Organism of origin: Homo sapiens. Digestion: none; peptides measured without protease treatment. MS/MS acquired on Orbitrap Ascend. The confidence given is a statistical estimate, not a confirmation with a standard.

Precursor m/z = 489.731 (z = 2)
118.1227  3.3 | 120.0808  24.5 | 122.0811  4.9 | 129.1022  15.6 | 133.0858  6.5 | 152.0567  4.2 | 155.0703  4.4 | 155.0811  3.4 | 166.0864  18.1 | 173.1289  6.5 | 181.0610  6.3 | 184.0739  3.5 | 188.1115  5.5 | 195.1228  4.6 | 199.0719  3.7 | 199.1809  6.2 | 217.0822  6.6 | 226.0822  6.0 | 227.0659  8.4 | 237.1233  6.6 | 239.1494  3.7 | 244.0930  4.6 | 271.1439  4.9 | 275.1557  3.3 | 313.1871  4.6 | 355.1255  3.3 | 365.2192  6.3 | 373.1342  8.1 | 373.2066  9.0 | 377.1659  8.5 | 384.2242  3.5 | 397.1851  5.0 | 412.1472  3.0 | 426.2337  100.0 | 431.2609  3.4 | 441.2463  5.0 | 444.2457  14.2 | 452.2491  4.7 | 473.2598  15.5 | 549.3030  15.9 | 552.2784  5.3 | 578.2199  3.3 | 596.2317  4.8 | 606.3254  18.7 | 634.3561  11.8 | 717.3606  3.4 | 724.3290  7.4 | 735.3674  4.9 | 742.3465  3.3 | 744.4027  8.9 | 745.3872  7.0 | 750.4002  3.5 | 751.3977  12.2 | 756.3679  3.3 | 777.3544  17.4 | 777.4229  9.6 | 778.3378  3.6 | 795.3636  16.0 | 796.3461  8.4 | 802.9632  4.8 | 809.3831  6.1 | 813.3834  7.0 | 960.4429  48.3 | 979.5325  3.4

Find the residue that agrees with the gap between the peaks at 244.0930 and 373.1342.
The distance between the peaks is 129.0412, which fits the residue mass of glutamate (E), 129.0426.

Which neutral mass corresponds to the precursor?
Using (m/z − 1.00728) × 2, the mass is 977.447 Da.

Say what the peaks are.
166.0864: y1 +F
237.1233: y2 +A
365.2192: y3 +K
452.2491: y4 +S
549.3030: y5 +P
275.1557: y5++
606.3254: y6 +G
735.3674: y7 +E
244.0930: b2 +QD
373.1342: b3 +E
717.3606: y7-H2O
226.0822: b2-H2O
227.0659: b2-NH3
355.1255: b3-H2O
412.1472: b4-H2O
596.2317: b6-H2O
724.3290: b7-H2O
795.3636: b8-H2O
796.3461: b8-NH3
313.1871: int(PSK)
384.2242: int(PSKA)
120.0808: F immonium

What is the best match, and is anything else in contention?
QDEGPSKAF (confidence 0.99)

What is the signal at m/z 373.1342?
m/z 373.1342 is assigned as b3, that is, the first 3 residues (QDE), charge 1+.

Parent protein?
Polymeric immunoglobulin receptor (PIGR, P01833), residues 509 to 517.

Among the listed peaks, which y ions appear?
y1, y2, y3, y4, y5, y6 and y7.